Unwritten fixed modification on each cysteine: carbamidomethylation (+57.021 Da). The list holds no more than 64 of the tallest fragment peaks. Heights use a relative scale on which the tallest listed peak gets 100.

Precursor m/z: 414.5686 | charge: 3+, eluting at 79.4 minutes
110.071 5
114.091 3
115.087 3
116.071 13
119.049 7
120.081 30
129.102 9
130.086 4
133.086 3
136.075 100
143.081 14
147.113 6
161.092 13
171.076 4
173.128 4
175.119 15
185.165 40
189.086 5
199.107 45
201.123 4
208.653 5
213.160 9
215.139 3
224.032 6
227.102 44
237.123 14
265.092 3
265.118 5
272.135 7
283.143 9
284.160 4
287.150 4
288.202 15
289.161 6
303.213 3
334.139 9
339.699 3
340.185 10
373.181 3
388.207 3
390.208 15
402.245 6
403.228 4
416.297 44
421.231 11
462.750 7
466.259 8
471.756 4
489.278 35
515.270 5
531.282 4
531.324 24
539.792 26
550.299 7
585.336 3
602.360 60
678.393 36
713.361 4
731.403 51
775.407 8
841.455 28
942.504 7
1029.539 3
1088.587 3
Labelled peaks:
147.113: y1 +K
303.213: y2 +R
416.297: y3 +I
208.653: y3²⁺
531.324: y4 +D
678.393: y5 +F
339.699: y5²⁺
841.455: y6 +Y
421.231: y6²⁺
942.504: y7 +T
471.756: y7²⁺
1029.539: y8 +S
515.270: y8²⁺
213.160: b2 +VL
129.102: y1-H2O
130.086: y1-NH3
462.750: y7-H2O²⁺
185.165: a2
161.092: ST-CO internal
171.076: ST-H2O internal
173.128: LS-CO internal
189.086: ST internal
201.123: LS internal
237.123: TY-CO internal
265.118: TY internal
120.081: immonium F
136.075: immonium Y
Ranking:
- VLSTYFDIRK [0.99]
Calculated monoisotopic mass: 1240.6816 Da
Intensity explained: 48%
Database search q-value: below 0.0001
Precursor neutral mass: 1240.684 Da
Order not fixed by the main ion series: V1-L2

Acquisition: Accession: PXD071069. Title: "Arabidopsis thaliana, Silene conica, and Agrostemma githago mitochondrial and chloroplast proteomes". The sample: organism: Arabidopsis thaliana; strain: Col-0; material: purified chloroplasts from rosette leaves; time: about 9 weeks after sowing; medium: potting mix, short day (10 h light); extract: PreOmics iST lysis, S-trap tryptic digest. Cleavage enzyme: trypsin. Setup: Q Exactive HF, HCD.